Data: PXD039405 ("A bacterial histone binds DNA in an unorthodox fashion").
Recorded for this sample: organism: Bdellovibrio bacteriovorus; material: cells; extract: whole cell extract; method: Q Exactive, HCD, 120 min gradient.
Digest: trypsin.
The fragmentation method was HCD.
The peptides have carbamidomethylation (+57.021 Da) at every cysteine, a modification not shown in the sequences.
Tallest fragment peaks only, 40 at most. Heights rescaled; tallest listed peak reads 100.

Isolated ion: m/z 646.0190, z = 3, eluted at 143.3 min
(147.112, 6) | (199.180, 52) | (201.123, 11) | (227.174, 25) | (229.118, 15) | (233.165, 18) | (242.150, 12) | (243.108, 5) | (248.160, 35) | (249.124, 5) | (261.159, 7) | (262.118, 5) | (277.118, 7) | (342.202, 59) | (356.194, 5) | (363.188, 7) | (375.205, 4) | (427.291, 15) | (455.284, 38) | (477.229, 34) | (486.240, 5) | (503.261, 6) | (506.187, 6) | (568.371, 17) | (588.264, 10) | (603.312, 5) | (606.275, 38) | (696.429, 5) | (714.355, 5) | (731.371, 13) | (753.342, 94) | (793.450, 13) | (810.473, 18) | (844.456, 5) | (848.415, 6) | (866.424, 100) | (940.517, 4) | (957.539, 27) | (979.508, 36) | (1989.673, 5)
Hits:
#1 LLDIIQNFIIFENDTK: 99%
Calculated mass: 1935.0353 Da; Matched intensity: 95%; Protein match: Type I restriction enzyme endonuclease subunit (hsdR, Q6MH63); Precursor neutral mass: 1935.035 Da; Order taken from the database: none
Assigned peaks:
(147.112, 6) <y1> | (199.180, 52) <a2> | (201.123, 11) <int. LD-CO> | (227.174, 25) <b2> | (229.118, 15) <int. LD> | (233.165, 18) <int. FI-CO> | (242.150, 12) <int. IQ> | (243.108, 5) <int. QN> | (248.160, 35) <y2> | (249.124, 5) <int. FE-CO> | (261.159, 7) <int. FI> | (262.118, 5) <int. NF> | (277.118, 7) <int. FE> | (342.202, 59) <b3> | (356.194, 5) <int. IQN> | (363.188, 7) <y3> | (375.205, 4) <int. NFI> | (427.291, 15) <a4> | (455.284, 38) <b4> | (477.229, 34) <y4> | (486.240, 5) <?> | (503.261, 6) <int. IQNF> | (506.187, 6) <int. FEND> | (568.371, 17) <b5> | (588.264, 10) <y5-H2O> | (603.312, 5) <?> | (606.275, 38) <y5> | (696.429, 5) <b6> | (714.355, 5) <?> | (731.371, 13) <?> | (753.342, 94) <y6> | (793.450, 13) <b7-NH3> | (810.473, 18) <b7> | (844.456, 5) <?> | (848.415, 6) <y7-H2O> | (866.424, 100) <y7> | (940.517, 4) <b8-NH3> | (957.539, 27) <b8> | (979.508, 36) <y8> | (1989.673, 5) <?>